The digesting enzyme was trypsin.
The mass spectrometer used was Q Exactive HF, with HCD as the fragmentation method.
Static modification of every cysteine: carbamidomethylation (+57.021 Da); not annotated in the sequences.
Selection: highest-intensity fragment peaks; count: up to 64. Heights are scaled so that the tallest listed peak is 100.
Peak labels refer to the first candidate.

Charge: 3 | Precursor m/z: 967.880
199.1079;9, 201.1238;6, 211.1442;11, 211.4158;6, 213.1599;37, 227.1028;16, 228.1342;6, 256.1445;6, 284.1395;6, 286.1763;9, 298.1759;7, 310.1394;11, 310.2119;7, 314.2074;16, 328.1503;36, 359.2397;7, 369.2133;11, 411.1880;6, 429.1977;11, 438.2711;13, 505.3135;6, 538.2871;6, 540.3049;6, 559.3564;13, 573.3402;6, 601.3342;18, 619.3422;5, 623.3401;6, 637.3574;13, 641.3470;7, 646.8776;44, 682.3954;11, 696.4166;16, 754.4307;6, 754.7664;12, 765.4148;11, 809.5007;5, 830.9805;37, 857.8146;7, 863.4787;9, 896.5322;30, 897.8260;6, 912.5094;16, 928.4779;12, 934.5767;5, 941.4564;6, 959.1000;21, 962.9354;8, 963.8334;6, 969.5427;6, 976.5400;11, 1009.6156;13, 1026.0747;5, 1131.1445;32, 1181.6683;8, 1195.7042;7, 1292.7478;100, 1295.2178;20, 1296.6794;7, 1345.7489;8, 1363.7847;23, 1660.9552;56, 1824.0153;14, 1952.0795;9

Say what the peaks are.
359.2397 (y3); 559.3564 (y5); 696.4166 (y6); 809.5007 (y7); 896.5322 (y8); 1009.6156 (y9); 505.3135 (y9²⁺); 1195.7042 (y10); 1292.7478 (y11); 646.8776 (y11²⁺); 1363.7847 (y12); 682.3954 (y12²⁺); 1660.9552 (y15); 830.9805 (y15²⁺); 1824.0153 (y16); 912.5094 (y16²⁺); 1952.0795 (y17); 976.5400 (y17²⁺); 1026.0747 (y18²⁺); 1131.1445 (y20²⁺); 1181.6683 (y21²⁺); 863.4787 (y23³⁺); 213.1599 (b2); 314.2074 (b3); 540.3049 (b5); 641.3470 (b6); 623.3401 (b6-H2O); 199.1079 (int. TP); 201.1238 (int. VT); 211.1442 (int. PL); 227.1028 (int. PE); 228.1342 (int. VQ); 256.1445 (int. PW-CO); 284.1395 (int. PW); 298.1759 (int. VTP); 310.1394 (int. TPE-H2O); 310.2119 (int. PLV); 328.1503 (int. TPE); 369.2133 (int. PSLA); 429.1977 (int. TPET); 438.2711 (int. PLVQ); 538.2871 (int. PETPL); 601.3342 (int. PLVQY); 637.3574 (int. PETPLV)

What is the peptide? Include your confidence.
1) LVTPETPLVQYPSLAPWLSLHSILAR	0.99